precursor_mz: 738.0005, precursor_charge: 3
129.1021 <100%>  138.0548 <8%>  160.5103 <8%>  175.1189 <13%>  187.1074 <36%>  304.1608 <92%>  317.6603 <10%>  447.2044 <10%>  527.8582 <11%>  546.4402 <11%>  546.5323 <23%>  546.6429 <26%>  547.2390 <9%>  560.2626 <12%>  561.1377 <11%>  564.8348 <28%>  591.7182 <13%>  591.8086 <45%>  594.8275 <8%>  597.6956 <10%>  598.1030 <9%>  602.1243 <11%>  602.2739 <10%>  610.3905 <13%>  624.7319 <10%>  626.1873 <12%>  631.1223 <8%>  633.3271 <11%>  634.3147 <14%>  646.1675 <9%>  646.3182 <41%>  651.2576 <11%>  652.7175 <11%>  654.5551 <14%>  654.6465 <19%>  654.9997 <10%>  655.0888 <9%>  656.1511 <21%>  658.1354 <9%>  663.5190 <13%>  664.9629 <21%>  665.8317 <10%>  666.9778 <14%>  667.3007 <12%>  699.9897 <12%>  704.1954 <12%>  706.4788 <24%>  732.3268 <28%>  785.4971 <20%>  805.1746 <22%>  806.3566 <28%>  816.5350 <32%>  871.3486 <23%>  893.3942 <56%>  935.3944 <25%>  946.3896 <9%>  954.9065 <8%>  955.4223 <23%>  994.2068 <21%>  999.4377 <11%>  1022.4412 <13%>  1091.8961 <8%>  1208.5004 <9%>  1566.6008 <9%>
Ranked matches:
* DVKKDTESTDAESGDSKDER (confidence 0.99)
Chemical formula: C86H142N26O42 | Theoretical neutral mass: 2210.9775 Da | Precursor error: +1.0 ppm | Protein: Cylicin-1 (CYLC1, P35663) | Taxon: Homo sapiens
Marked peaks: y(2) 304.1608, y(8) 893.3942, a(2) 187.1074, y(7) 806.3566, b(14)^2 732.3268, y(17)^2 935.3944, y(16)^2 871.3486, y(5) 634.3147, y(1) 175.1189, y(9) 1022.4412, b(10)^2 560.2626, y(18)^2 999.4377, y(8)^2 447.2044, y(5)^2 317.6603, y(10)^2 547.2390, y(11) 1208.5004, b(18)-NH3^2 946.3896, b(18)^2 954.9065

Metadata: Taxon: Homo sapiens. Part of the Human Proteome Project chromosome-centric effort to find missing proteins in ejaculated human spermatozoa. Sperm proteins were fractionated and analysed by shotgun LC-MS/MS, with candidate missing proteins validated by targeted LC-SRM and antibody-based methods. Cleavage enzyme: trypsin. The technique used to fragment the peptides was HCD.